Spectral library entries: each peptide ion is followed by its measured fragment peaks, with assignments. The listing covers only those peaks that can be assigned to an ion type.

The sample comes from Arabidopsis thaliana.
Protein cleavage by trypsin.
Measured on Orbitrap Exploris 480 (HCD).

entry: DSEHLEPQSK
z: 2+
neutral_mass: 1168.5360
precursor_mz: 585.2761
# m/z,intensidad,asignación
129.103,51,y1-H2O
130.087,17,y1-NH3
147.114,32,y1
175.072,17,a2
185.056,6,b2-H2O
198.124,8,int(PQ-CO)
203.067,7,b2
216.135,10,y2-H2O
226.120,24,int(PQ)
234.145,55,y2
251.151,10,int(HL)
267.110,10,int(EH)
286.138,8,y5-NH3++
313.151,8,int(PQS)
345.179,8,y3-NH3
354.142,7,int(SEH)
380.196,8,int(EHL)
411.214,5,y7-NH3++
419.726,82,y7++
441.174,16,a4
451.159,6,b4-H2O
459.258,94,y4
469.169,54,b4
475.240,9,y8-H2O++
484.247,13,y8++
527.765,12,y9++
554.259,14,a5
564.241,7,b5-H2O
570.289,30,y5-H2O
576.273,21,precursor-H2O++
582.254,37,b5
588.302,22,y5
683.304,7,a6
693.282,7,b6-H2O
701.384,47,y6
711.296,100,b6
808.353,12,b7
838.445,18,y7
936.410,19,b8
ID confidence: 99%